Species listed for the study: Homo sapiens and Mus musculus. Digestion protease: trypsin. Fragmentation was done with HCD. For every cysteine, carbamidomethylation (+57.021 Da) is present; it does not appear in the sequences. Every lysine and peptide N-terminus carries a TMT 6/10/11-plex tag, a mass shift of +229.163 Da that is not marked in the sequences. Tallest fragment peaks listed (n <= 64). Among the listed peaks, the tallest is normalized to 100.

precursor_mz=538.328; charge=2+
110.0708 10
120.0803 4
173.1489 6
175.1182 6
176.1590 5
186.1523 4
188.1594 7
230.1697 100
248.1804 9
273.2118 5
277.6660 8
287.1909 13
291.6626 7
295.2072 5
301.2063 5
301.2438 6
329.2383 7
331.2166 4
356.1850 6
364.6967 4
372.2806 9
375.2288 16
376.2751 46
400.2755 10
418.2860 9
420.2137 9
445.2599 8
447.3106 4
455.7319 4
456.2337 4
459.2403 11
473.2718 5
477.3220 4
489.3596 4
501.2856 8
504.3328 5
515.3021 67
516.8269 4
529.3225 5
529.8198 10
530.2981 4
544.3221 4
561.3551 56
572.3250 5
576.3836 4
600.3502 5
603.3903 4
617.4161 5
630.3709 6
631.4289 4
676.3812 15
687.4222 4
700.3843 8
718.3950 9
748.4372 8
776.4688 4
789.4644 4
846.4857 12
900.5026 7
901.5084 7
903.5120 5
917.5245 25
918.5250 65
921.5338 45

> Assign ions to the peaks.
y1+ +K = 376.2751 | y3+ +AG = 504.3328 | y4+ +G = 561.3551 | y5+ +D = 676.3812 | y6+ +L = 789.4644 | b1+ +G = 287.1909 | b2+ +L = 400.2755 | b3+ +D = 515.3021 | b4+ +G = 572.3250 | b6+ +AG = 700.3843 | a2+ = 372.2806 | precursor-H2O++ = 529.3225 | precursor-NH3++ = 529.8198 | tag ion = 230.1697

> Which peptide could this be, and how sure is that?
- GLDGAGK (good, 95%)

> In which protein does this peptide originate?
E3 ubiquitin-protein ligase TRIM23 (TRIM23, P36406, Homo sapiens), residues 411 to 417; number of other genes with the same peptide: 6.

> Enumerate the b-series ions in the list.
b1, b2, b3, b4 and b6.

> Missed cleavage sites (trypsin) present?
No site was missed.